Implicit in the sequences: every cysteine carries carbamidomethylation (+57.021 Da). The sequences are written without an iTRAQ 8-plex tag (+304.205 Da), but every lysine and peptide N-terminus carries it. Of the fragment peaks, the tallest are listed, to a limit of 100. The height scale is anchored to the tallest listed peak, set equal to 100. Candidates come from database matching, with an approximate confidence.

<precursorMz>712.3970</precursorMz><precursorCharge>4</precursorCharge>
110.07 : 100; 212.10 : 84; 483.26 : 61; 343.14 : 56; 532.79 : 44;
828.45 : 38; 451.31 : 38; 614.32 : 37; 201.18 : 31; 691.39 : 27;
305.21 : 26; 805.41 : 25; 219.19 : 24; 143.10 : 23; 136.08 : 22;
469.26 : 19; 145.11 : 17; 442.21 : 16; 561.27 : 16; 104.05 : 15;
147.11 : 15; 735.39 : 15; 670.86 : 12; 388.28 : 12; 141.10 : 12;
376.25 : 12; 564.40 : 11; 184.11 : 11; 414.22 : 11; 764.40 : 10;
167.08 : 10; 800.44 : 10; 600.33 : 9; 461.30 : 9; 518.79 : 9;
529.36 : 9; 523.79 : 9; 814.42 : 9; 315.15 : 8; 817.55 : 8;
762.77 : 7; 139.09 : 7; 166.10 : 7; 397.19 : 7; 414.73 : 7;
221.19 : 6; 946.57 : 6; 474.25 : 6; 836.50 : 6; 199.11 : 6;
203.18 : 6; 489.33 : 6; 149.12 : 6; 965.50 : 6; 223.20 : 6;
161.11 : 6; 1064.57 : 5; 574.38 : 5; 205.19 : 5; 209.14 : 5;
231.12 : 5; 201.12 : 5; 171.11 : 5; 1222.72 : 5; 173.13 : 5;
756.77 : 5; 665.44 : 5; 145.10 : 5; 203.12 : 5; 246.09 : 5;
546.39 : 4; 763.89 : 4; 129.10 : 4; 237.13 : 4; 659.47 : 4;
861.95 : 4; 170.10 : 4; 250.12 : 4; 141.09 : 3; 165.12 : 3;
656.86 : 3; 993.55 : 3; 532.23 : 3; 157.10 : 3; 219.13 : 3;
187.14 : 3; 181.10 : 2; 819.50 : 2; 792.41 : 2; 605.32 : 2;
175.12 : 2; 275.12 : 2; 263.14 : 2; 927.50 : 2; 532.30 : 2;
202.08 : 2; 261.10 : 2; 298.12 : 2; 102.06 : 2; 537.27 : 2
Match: ALSDHHVYLEGTLLKPNMVT (prob. 99%)
Chemical formula: C114[13C]14H208N32[15N]2O36S
Intensity explained: 62%
Measured neutral mass: 2845.559 Da
Residues the ladder does not order: S3-D4, P16-M18, V19-T20
Annotation: Imm-H (110.07); internal-PN (212.10); b6(2+) (483.26); internal-PNM (343.14); b7(2+) (532.79); b5 (828.45); b8(2+) (614.32); b4 (691.39); intact tag (305.21); b12-H2O(2+) (805.41); Imm-Y (136.08); internal-PNMV (442.21); y5 (561.27); Imm-M (104.05); b10(2+) (735.39); b9(2+) (670.86); b1 (376.25); internal-PN-CO (184.11); b7-H2O(2+) (523.79); b12(2+) (814.42); b15(3+) (762.77); b5(2+) (414.73); b6-H2O(2+) (474.25); b2 (489.33); b6 (965.50); b7 (1064.57); internal-HV-CO (209.14); internal-MV (231.12); y2-H2O (201.12); internal-MV-CO (203.12); internal-NM (246.09); internal-LK (546.39); b11(2+) (763.89); internal-HV (237.13); internal-LLK (659.47); b13-H2O(2+) (861.95); y6 (993.55); y2 (219.13); b8-H2O(2+) (605.32); internal-HH (275.12); internal-VY (263.14); b14(2+) (927.50); y1-H2O (102.06)

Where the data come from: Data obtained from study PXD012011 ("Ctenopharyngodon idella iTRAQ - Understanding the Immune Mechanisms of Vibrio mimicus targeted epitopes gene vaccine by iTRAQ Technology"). The sample was taken from Ctenopharyngodon idella. The digest was prepared with trypsin. Tandem mass spectra were obtained on Q Exactive.